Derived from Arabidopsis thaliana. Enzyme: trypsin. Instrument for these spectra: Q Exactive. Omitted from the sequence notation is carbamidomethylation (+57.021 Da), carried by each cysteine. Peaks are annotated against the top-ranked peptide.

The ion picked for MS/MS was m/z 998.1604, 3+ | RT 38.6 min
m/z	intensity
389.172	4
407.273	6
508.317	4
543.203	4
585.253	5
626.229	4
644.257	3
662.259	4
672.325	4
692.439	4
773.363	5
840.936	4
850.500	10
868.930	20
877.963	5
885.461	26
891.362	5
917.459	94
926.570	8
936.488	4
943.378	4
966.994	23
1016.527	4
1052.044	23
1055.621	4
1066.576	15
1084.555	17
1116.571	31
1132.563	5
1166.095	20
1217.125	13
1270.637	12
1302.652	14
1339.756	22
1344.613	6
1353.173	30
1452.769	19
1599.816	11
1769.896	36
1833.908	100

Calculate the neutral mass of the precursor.
First m/z − 1.00728, then × 3: 2991.459 Da.

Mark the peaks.
407.273 y3 +FLK, 508.317 y4 +T, 692.439 y6 +LA, 850.500 y8 +GT, 1066.576 y10 +TD, 1452.769 y14, 1599.816 y15 +M[Oxidation], 868.930 y16^2 +H, 1833.908 y17 +P, 917.459 y17^2, 966.994 y18^2 +V, 1016.527 y19^2 +V, 1052.044 y20^2 +A, 1116.571 y21^2 +E, 1166.095 y22^2 +V, 1302.652 y25^2 +GDT, 1353.173 y26^2 +T, 389.172 b4, 662.259 b7 +GDT, 885.461 y17-CH4SO^2, 543.203 b6-H2O, 644.257 b7-H2O

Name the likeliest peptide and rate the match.
SAETGDTVEAVVPHM[Oxidation]GESITDGTLATFLK
P(correct): 0.99

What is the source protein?
Dihydrolipoyllysine-residue succinyltransferase component of 2-oxoglutarate dehydrogenase complex 2, mitochondrial (At4g26910, Q8H107), residues 86 to 114; it is shared, with other genes numbering 2.

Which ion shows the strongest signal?
Assignment for m/z 1833.908: y17, i.e. the last 17 residues (PHMGESITDGTLATFLK), charge 1+.

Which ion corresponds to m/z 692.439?
It is y6 at m/z 692.439: the last 6 residues (LATFLK), charge 1+.